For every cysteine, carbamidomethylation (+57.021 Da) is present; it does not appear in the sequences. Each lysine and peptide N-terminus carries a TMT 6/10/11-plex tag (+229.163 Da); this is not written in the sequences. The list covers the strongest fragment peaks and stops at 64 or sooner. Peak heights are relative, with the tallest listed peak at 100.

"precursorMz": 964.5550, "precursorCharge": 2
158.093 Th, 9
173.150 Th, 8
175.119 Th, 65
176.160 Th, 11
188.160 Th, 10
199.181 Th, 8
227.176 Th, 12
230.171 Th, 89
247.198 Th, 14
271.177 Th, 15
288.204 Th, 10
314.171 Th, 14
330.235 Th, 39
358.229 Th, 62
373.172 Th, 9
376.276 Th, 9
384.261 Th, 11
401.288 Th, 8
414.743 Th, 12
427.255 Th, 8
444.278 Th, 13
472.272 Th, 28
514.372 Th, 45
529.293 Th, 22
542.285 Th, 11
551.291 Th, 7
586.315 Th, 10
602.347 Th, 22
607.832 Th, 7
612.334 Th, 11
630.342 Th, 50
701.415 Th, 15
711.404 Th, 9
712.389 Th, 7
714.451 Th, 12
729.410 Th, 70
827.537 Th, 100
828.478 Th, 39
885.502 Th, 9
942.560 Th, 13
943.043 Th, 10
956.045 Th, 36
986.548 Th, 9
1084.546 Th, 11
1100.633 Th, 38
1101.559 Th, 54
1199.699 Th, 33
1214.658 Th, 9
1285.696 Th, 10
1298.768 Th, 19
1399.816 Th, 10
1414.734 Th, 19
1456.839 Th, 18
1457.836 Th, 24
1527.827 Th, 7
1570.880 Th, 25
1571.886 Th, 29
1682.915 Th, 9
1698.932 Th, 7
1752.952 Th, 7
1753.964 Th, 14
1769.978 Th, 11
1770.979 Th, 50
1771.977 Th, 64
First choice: QNGTVVGTDIAELLLR (99%)
Modifications: only the fixed ones
Chemical formula: C81[13C]4H147N22[15N]O27
Mass error: +0.7 ppm
Cleavages seen: 15 of 15
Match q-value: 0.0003
Taxon: Homo sapiens
Measured neutral mass: 1927.095 Da
Stretches of unproven order: none
Matched peaks:
158.093 Th, 9 [y1-NH3]
173.150 Th, 8 [?]
175.119 Th, 65 [y1]
176.160 Th, 11 [?]
188.160 Th, 10 [?]
199.181 Th, 8 [int. LL-CO]
227.176 Th, 12 [int. LL]
230.171 Th, 89 [tag ion]
247.198 Th, 14 [?]
271.177 Th, 15 [y2-NH3]
288.204 Th, 10 [y2]
314.171 Th, 14 [int. IAE]
330.235 Th, 39 [a1]
358.229 Th, 62 [b1]
373.172 Th, 9 [int. VGTD]
376.276 Th, 9 [?]
384.261 Th, 11 [y3-NH3]
401.288 Th, 8 [y3]
414.743 Th, 12 [?]
427.255 Th, 8 [int. IAEL]
444.278 Th, 13 [a2]
472.272 Th, 28 [b2]
514.372 Th, 45 [y4]
529.293 Th, 22 [b3]
542.285 Th, 11 [?]
551.291 Th, 7 [?]
586.315 Th, 10 [?]
602.347 Th, 22 [a4]
607.832 Th, 7 [?]
612.334 Th, 11 [b4-H2O]
630.342 Th, 50 [b4]
701.415 Th, 15 [a5]
711.404 Th, 9 [b5-H2O]
712.389 Th, 7 [b5-NH3]
714.451 Th, 12 [y6]
729.410 Th, 70 [b5]
827.537 Th, 100 [y7]
828.478 Th, 39 [b6]
885.502 Th, 9 [b7]
942.560 Th, 13 [y8]
943.043 Th, 10 [?]
956.045 Th, 36 [precursor-NH3++]
986.548 Th, 9 [b8]
1084.546 Th, 11 [b9-NH3]
1100.633 Th, 38 [y10]
1101.559 Th, 54 [?]
1199.699 Th, 33 [y11]
1214.658 Th, 9 [b10]
1285.696 Th, 10 [b11]
1298.768 Th, 19 [y12]
1399.816 Th, 10 [y13]
1414.734 Th, 19 [b12]
1456.839 Th, 18 [y14]
1457.836 Th, 24 [y14 iso1]
1527.827 Th, 7 [b13]
1570.880 Th, 25 [y15]
1571.886 Th, 29 [y15 iso1]
1682.915 Th, 9 [?]
1698.932 Th, 7 [?]
1752.952 Th, 7 [?]
1753.964 Th, 14 [?]
1769.978 Th, 11 [?]
1770.979 Th, 50 [?]
1771.977 Th, 64 [?]

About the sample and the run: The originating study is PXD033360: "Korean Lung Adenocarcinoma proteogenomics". The biological material was derived from Homo sapiens. The sample: material: lung tissue; clinical group: never-smoker lung adenocarcinoma without EGFR or ALK alteration; extract: tryptic peptides, high-pH reversed-phase fraction, global proteome; fraction: 22. Digestion was done with trypsin. Which instrument and fragmentation? Q Exactive and HCD.